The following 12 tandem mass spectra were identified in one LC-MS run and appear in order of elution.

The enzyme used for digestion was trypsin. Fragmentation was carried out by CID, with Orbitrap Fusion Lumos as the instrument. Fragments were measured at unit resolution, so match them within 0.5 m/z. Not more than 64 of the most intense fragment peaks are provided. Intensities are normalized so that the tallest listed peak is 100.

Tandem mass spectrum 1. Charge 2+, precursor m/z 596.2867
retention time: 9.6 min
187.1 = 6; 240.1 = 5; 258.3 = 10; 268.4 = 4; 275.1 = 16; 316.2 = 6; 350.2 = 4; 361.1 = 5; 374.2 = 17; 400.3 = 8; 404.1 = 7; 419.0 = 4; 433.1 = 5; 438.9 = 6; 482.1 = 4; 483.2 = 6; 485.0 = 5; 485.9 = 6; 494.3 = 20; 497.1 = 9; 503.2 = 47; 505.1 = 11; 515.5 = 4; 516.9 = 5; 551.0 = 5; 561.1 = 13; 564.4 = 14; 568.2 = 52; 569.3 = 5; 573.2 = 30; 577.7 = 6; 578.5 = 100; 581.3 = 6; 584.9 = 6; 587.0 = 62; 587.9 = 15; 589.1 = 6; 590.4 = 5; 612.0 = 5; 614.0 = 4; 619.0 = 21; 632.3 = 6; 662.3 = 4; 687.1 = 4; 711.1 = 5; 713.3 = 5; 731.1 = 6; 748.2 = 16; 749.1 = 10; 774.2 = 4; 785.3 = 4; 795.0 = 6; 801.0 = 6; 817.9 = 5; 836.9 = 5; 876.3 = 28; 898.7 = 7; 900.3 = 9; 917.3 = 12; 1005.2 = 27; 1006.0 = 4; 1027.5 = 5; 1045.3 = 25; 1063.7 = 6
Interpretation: SVEQENMVQK
Probability correct: 99%
Formula: C48H82N14O19S; Stretches of unproven order: S1-V2
Labelled peaks: 187.1 is b2, 275.1 is y2, 316.2 is b3, 374.2 is y3, 494.3 is y8-H2O²⁺, 503.2 is y8²⁺, 505.1 is y4, 573.2 is b5, 587.0 is parent-H2O²⁺, 619.0 is y5, 687.1 is b6, 731.1 is y6-NH3, 748.2 is y6, 749.1 is y6 iso1, 876.3 is y7, 900.3 is b8-NH3, 917.3 is b8, 1005.2 is y8, 1045.3 is b9

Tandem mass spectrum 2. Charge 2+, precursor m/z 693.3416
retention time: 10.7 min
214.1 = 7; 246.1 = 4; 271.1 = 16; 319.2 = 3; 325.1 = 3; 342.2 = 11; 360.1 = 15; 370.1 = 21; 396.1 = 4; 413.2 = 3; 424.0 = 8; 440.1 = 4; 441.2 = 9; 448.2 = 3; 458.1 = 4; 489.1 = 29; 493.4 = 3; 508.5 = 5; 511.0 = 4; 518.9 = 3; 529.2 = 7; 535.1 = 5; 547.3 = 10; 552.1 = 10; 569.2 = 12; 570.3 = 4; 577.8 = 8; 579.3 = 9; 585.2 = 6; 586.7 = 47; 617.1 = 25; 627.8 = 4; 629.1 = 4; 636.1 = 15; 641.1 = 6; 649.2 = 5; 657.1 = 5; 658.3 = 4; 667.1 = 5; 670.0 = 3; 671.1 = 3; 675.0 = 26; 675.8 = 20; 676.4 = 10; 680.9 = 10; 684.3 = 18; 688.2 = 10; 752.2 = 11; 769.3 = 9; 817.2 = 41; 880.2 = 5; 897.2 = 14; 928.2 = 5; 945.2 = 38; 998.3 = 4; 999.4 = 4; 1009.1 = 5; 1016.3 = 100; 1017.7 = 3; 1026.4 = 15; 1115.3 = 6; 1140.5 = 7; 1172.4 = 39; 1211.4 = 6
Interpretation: NVGVAQEAQENAR
Probability correct: 99%
Formula: C55H92N20O22; Stretches of unproven order: none
Labelled peaks: 214.1 is b2, 246.1 is y2, 271.1 is b3, 342.2 is a4 or y3-H2O, 360.1 is y3, 370.1 is b4, 413.2 is a5, 424.0 is b5-NH3, 441.2 is b5, 489.1 is y4, 569.2 is b6, 570.3 is b6 iso1, 577.8 is y11-H2O²⁺, 586.7 is y11²⁺, 617.1 is y5, 636.1 is y12²⁺, 684.3 is parent-H2O²⁺, 688.2 is y6, 752.2 is b8-NH3, 769.3 is b8, 817.2 is y7, 897.2 is b9, 945.2 is y8, 999.4 is y9-NH3, 1016.3 is y9, 1026.4 is b10, 1140.5 is b11, 1172.4 is y11, 1211.4 is b12

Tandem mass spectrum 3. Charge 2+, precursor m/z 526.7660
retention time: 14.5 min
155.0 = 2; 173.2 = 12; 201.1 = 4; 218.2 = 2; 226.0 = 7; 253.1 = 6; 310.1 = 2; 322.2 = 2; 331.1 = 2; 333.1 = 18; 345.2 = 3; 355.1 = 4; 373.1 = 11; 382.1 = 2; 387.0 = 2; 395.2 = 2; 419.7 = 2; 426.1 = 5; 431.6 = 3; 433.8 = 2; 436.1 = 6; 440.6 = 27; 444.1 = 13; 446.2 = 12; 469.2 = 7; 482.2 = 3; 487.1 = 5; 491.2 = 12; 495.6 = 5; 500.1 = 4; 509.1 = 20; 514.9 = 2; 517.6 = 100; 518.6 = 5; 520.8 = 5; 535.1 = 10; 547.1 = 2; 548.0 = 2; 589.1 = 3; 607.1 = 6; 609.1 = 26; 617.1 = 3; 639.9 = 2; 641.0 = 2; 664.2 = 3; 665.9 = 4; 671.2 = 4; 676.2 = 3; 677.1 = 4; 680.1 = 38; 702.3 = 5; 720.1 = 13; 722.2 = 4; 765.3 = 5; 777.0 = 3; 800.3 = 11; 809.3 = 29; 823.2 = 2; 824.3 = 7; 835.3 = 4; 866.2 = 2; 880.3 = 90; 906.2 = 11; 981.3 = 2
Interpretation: ATAEAYLGEK
Probability correct: 99%
Formula: C46H73N11O17; Stretches of unproven order: G8-E9
Labelled peaks: 155.0 is b2-H2O, 173.2 is b2, 226.0 is b3-H2O, 333.1 is y3, 355.1 is b4-H2O, 373.1 is b4, 426.1 is b5-H2O, 440.6 is y8²⁺, 444.1 is b5, 446.2 is y4, 491.2 is y9²⁺, 517.6 is parent-H2O²⁺, 589.1 is b6-H2O, 607.1 is b6, 609.1 is y5, 680.1 is y6, 702.3 is b7-H2O, 720.1 is b7, 809.3 is y7, 880.3 is y8, 906.2 is b9, 981.3 is y9

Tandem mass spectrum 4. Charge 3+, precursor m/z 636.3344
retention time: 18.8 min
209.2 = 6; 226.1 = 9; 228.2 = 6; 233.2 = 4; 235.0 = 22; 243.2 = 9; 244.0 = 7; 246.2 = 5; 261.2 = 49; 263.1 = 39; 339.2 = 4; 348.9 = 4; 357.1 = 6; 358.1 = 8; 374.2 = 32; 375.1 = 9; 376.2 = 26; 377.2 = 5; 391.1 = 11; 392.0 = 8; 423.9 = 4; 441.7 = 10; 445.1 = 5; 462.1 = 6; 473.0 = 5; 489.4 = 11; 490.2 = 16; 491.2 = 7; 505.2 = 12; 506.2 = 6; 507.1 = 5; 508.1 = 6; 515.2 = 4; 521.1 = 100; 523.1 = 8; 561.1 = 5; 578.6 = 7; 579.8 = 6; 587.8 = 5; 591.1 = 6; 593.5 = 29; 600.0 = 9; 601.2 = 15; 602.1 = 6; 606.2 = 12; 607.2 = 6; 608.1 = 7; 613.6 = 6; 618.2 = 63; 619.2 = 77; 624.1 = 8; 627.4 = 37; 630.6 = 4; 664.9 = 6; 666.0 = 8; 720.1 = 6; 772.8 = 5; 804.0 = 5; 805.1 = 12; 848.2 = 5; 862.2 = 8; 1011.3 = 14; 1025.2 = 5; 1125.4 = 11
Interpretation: GAPHAVIHVYNSTSVAQR
Probability correct: 90%
Formula: C83H131N27O25; Stretches of unproven order: G1-P3, H4-V9, N11-V15, A16-R18
Labelled peaks: 226.1 is b3, 374.2 is y3, 375.1 is y3 iso1, 441.7 is b9²⁺, 505.2 is a6 or y9-NH3²⁺, 862.2 is y8

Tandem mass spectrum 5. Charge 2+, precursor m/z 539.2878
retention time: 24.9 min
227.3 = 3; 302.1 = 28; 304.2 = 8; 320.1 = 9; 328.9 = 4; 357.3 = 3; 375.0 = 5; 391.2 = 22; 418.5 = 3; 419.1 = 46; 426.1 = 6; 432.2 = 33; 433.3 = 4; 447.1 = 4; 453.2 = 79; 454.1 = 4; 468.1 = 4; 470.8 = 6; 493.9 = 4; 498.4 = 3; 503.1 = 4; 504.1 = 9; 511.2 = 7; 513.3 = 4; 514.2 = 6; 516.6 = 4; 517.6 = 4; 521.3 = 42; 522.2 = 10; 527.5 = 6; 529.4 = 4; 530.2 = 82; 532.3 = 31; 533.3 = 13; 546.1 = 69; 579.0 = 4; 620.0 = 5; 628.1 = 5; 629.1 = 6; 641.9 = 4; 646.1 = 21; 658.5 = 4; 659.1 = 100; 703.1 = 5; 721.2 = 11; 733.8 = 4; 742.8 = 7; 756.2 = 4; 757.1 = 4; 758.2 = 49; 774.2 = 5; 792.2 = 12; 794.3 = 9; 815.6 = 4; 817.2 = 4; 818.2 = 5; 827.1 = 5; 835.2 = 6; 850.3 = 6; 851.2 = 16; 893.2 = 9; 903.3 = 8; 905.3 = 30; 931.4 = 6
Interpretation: ATFVINGAER
Probability correct: 99%
Formula: C47H76N14O15; Stretches of unproven order: A1-T2
Labelled peaks: 302.1 is b3-H2O, 304.2 is y2, 320.1 is b3, 375.0 is y3, 391.2 is a4, 419.1 is b4, 432.2 is y4, 433.3 is y4 iso1, 453.2 is y8²⁺, 504.1 is y9²⁺ or a5, 514.2 is b5-H2O, 530.2 is parent-H2O²⁺, 532.3 is b5, 533.3 is b5 iso1, 546.1 is y5, 646.1 is b6, 659.1 is y6, 703.1 is b7, 756.2 is b8-H2O, 758.2 is y7, 774.2 is b8, 903.3 is b9, 905.3 is y8

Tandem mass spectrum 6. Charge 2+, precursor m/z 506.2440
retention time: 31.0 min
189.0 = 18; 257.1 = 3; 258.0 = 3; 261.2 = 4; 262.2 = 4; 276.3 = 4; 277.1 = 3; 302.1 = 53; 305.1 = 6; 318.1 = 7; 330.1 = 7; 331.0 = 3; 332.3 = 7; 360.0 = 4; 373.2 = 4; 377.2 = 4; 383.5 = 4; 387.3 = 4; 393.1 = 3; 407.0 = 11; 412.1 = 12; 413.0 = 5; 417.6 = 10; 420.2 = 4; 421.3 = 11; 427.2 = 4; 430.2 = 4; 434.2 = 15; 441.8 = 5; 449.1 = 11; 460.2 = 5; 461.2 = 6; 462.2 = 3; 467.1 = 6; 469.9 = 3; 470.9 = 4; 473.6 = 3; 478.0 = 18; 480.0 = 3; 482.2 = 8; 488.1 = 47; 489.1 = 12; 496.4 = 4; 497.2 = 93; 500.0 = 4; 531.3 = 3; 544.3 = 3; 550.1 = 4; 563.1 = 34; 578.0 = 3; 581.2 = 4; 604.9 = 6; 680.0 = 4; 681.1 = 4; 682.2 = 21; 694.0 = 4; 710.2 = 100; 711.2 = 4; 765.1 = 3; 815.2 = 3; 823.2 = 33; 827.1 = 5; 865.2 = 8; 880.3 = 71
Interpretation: MGLFEETGK
Probability correct: 99%
Formula: C44H70N10O15S; Stretches of unproven order: T7-G8
Labelled peaks: 189.0 is b2, 302.1 is b3, 305.1 is y3, 412.1 is y7²⁺, 434.2 is y4, 449.1 is b4, 497.2 is parent-H2O²⁺, 563.1 is y5, 578.0 is b5, 710.2 is y6, 711.2 is y6 iso1, 823.2 is y7, 865.2 is b8, 880.3 is y8

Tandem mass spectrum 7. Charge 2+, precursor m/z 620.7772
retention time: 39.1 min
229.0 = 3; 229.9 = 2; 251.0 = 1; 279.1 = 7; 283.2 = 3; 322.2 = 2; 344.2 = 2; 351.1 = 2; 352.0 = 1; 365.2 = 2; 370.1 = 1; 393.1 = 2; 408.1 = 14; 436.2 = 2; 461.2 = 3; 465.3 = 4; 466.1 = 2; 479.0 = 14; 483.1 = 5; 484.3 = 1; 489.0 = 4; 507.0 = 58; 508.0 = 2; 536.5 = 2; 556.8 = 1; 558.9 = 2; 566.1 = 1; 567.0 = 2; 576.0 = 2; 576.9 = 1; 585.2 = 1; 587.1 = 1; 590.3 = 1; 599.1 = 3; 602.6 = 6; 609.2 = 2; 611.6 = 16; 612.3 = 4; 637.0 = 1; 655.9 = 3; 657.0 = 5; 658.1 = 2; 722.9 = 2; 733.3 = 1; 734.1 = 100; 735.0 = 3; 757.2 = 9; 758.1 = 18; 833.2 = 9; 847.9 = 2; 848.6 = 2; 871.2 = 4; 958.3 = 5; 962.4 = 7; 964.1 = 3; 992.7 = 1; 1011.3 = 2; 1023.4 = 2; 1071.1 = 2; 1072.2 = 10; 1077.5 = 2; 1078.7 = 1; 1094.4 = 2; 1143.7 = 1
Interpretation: YDEVPEDAFR
Probability correct: 99%
Formula: C55H77N13O20; Stretches of unproven order: P5-R10
Labelled peaks: 279.1 is b2, 408.1 is b3, 479.0 is a4, 489.0 is b4-H2O, 507.0 is b4, 611.6 is parent-H2O²⁺, 734.1 is y6, 735.0 is y6 iso1, 833.2 is y7, 962.4 is y8, 1077.5 is y9

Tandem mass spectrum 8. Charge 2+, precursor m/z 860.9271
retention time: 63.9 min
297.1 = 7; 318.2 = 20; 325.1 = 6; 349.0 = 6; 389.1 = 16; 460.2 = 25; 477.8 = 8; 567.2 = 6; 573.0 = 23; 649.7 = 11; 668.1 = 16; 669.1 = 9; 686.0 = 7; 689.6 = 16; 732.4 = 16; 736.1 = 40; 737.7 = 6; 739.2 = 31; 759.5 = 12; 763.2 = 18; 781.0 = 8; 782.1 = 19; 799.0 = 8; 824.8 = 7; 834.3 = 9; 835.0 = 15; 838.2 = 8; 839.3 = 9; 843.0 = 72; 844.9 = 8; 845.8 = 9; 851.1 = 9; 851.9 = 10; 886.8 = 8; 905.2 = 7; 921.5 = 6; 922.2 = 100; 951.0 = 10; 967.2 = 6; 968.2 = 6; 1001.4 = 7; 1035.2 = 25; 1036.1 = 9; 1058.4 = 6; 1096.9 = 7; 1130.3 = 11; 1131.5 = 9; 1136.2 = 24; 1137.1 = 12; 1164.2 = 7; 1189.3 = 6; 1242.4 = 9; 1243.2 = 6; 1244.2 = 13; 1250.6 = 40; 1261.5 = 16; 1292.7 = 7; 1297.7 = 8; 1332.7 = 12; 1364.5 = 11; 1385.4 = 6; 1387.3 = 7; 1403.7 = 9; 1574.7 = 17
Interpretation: ENVQNTLGEYLAANGK
Probability correct: 99%
Formula: C73H117N21O27; Stretches of unproven order: E1-N2, V3-Q4, N5-T6, G8-E9, N14-G15
Labelled peaks: 318.2 is y3, 325.1 is b3-H2O, 389.1 is y4, 460.2 is y5, 567.2 is b5-H2O, 573.0 is y6, 668.1 is b6-H2O, 736.1 is y7, 739.2 is y14²⁺, 782.1 is b7-NH3, 838.2 is b8-H2O, 839.3 is b8-NH3, 851.9 is parent-H2O²⁺, 922.2 is y9, 967.2 is b9-H2O, 1035.2 is y10, 1036.1 is y10 iso1, 1130.3 is b10-H2O, 1131.5 is b10-H2O iso1, 1250.6 is y12, 1261.5 is b11, 1332.7 is b12, 1385.4 is b13-H2O, 1403.7 is b13, 1574.7 is b15

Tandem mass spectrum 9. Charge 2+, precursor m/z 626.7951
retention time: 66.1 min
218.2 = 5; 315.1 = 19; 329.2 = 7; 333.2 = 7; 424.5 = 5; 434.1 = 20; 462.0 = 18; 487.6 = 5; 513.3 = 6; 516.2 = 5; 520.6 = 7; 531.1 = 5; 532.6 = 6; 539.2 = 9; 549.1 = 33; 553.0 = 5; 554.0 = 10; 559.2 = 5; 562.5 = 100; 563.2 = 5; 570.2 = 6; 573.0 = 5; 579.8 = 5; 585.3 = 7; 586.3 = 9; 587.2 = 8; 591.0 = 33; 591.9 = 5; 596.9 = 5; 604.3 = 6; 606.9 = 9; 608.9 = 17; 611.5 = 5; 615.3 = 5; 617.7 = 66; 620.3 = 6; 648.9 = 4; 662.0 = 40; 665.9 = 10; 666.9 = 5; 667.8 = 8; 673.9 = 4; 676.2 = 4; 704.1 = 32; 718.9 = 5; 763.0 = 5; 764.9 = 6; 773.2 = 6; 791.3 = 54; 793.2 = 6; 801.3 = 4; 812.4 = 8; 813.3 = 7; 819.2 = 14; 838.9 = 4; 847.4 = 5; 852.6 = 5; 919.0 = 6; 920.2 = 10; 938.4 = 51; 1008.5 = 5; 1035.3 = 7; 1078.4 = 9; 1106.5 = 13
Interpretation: GAWFELDTDAK
Probability correct: 99%
Formula: C57H81N13O19; Stretches of unproven order: G1-A2, A10-K11
Labelled peaks: 218.2 is y2, 315.1 is b3, 333.2 is y3, 434.1 is y4, 462.0 is b4, 531.1 is y5-H2O, 549.1 is y5, 562.5 is y9²⁺, 573.0 is b5-H2O, 591.0 is b5, 591.9 is b5 iso1, 617.7 is parent-H2O²⁺, 662.0 is y6, 676.2 is a6, 704.1 is b6, 773.2 is y7-H2O, 791.3 is y7, 801.3 is b7-H2O, 819.2 is b7, 920.2 is b8, 938.4 is y8, 1035.3 is b9, 1078.4 is a10, 1106.5 is b10 or y9-H2O

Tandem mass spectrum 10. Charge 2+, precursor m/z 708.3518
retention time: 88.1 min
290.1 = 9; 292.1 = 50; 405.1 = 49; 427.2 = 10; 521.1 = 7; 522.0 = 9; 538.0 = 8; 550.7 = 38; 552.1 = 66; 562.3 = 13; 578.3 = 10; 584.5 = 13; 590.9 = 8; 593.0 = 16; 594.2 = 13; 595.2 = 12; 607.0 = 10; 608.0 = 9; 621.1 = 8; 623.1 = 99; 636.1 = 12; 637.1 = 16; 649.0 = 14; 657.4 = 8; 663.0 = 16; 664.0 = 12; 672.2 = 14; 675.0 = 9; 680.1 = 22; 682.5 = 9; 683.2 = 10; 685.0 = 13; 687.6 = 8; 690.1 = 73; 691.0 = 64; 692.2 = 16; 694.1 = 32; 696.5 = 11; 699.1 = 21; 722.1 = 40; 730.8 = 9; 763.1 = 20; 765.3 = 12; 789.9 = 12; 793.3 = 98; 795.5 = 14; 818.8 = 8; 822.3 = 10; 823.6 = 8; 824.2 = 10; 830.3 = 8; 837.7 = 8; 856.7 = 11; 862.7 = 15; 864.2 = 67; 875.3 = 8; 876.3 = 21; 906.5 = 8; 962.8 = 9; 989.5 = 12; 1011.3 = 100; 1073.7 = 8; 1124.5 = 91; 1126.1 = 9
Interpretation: YQIFAAVAFDDR
Probability correct: 99%
Formula: C66H94N16O19; Stretches of unproven order: Y1-Q2, V7-D10, D11-R12
Labelled peaks: 290.1 is y2, 292.1 is b2, 405.1 is b3 or y3, 552.1 is y4 or b4, 623.1 is y5 or b5, 694.1 is b6, 699.1 is parent-H2O²⁺, 722.1 is y6, 793.3 is y7, 864.2 is y8, 1011.3 is y9, 1124.5 is y10

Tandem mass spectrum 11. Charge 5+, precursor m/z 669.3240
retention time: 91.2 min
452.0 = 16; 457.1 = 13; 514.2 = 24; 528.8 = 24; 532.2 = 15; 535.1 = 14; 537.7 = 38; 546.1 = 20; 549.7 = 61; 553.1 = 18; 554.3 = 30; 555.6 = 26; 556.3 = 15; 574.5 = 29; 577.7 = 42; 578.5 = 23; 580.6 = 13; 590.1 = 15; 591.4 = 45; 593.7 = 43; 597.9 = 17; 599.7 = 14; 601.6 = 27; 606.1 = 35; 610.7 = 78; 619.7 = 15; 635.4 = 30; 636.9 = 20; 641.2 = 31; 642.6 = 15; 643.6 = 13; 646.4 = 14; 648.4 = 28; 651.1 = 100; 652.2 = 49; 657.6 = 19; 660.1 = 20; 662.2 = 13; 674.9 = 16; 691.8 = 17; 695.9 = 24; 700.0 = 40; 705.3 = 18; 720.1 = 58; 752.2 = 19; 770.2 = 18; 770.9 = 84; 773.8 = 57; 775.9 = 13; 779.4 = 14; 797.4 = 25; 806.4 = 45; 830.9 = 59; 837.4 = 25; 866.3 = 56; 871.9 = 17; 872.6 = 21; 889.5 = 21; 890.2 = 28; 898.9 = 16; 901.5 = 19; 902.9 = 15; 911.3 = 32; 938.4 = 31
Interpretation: NETHNHPTEIEPFGGAATC[Nethylmaleimide]LGGAIRDPLSGR
Probability correct: 90%
Formula: C142H220N44O48S; Stretches of unproven order: N1-F13, A17-R31
Labelled peaks: 806.4 is y15²⁺, 830.9 is b15²⁺, 866.3 is b16²⁺, 898.9 is y18²⁺

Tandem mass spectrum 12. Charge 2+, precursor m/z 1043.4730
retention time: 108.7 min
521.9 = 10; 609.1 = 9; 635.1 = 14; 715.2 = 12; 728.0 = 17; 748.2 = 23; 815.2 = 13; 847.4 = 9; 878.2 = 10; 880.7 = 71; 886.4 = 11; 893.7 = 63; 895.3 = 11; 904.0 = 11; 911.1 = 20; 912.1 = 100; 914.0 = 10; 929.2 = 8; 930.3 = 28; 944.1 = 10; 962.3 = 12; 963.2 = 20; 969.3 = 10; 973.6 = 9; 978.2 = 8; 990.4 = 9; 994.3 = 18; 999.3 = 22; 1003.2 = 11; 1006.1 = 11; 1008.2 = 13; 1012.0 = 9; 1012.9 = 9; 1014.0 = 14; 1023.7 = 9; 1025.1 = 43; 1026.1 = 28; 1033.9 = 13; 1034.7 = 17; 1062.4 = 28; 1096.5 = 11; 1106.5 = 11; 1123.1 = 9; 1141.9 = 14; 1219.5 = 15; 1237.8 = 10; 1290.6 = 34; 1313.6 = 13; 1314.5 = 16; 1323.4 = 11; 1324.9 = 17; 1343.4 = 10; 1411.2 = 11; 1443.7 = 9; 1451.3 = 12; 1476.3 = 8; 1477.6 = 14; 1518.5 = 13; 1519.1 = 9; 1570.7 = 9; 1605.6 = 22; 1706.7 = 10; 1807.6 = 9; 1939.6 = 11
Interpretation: FMTTSC[Nethylmaleimide]C[Nethylmaleimide]PSYIELVNK
Probability correct: 90%
Formula: C92H140N20O29S3; Stretches of unproven order: F1-T3, P8-S9, I11-N15
Labelled peaks: 715.2 is y6, 878.2 is y7, 1006.1 is b7-H2O, 1062.4 is y9, 1290.6 is y10, 1518.5 is y11, 1605.6 is y12, 1706.7 is y13, 1807.6 is y14 or b14-H2O, 1939.6 is b15